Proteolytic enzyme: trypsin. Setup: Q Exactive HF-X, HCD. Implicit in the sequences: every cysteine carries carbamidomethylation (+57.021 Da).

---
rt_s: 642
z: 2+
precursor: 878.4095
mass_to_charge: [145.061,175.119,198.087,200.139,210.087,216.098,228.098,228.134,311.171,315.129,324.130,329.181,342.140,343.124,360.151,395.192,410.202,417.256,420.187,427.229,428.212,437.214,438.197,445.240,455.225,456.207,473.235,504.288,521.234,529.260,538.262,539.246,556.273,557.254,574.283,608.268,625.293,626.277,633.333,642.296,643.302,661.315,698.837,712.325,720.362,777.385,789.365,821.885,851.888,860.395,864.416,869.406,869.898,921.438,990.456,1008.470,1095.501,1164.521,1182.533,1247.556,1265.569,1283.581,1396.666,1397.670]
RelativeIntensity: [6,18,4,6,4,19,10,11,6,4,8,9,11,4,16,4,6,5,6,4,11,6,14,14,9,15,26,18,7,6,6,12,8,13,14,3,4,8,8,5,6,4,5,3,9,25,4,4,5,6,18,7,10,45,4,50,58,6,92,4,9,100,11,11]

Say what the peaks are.
b2+ (145.061), y1+ (175.119), TN-H2O internal (198.087), NL-CO internal (200.139), TN internal (216.098), b3-H2O+ (228.098), NL internal (228.134), TNL-H2O internal (311.171), TNL internal (329.181), b4-H2O+ (342.140), b4-NH3+ (343.124), b4+ (360.151), y2+ (417.256), a5+ (445.240), b5-H2O+ (455.225), b5-NH3+ (456.207), b5+ (473.235), y3+ (504.288), y10-H2O++ (539.246), b6-H2O+ (556.273), b6-NH3+ (557.254), b6+ (574.283), y4+ (633.333), y12++ (642.296), b7-H2O+ (643.302), b7+ (661.315), y13++ (698.837), y5+ (720.362), y6+ (777.385), y7+ (864.416), p-H2O++ (869.406), p-NH3++ (869.898), y8+ (921.438), y9-H2O+ (990.456), y9+ (1008.470), y10+ (1095.501), y11-H2O+ (1164.521), y11+ (1182.533), y12-H2O+ (1265.569), y12+ (1283.581), y13+ (1396.666), y13+ isotope (1397.670)

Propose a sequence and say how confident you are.
1. GSTNLTSSSGSGSESK(+114.04)R	almost certain